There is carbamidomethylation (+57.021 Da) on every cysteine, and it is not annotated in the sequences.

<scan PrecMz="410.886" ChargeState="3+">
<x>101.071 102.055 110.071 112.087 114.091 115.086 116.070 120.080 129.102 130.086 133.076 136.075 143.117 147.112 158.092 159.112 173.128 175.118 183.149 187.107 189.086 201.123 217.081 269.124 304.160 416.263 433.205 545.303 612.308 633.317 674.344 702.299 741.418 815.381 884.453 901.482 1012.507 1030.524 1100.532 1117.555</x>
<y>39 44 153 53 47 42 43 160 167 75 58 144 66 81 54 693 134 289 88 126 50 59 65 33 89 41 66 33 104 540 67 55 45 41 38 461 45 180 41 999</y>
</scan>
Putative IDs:
1. ISEAREELQR	99%
Mods: none
Theoretical neutral mass: 1229.6364 Da
Matched intensity: 49%
Ion assignments: 101.071 -> imm(Q); 102.055 -> imm(E); 112.087 -> imm(R-NH3); 158.092 -> y1-NH3; 173.128 -> a2; 175.118 -> y1; 189.086 -> int. SE-CO; 201.123 -> b2; 217.081 -> int. SE; 416.263 -> y3; 545.303 -> y4; 674.344 -> y5; 815.381 -> b7; 884.453 -> y7-NH3; 901.482 -> y7; 1012.507 -> y8-H2O; 1030.524 -> y8; 1100.532 -> y9-NH3; 1117.555 -> y9

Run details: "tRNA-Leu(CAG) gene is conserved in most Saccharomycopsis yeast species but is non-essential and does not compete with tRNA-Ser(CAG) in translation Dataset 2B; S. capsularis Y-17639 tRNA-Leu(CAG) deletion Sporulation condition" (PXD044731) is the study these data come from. The specimen is from Saccharomycopsis capsularis. The study asks whether the conserved tRNA-Leu(CAG) gene in Saccharomycopsis yeasts, which translate CUG as serine, contributes to translation, particularly during sporulation. This dataset covers a tRNA-Leu(CAG) deletion strain of S. capsularis grown under sporulation conditions, analysed by shotgun proteomics to check how CUG codons are translated. Recorded for this sample: strain: NRRL Y-17639; genotype: tRNA-Leu(CAG) deletion; material: cells; treatment: sporulation condition; medium: YM agar; time: 24 days at 25 °C. Proteolysis: trypsin. The instrument was Q Exactive. Fragment peaks have been charge-reduced to 1+ wherever their charge could be determined.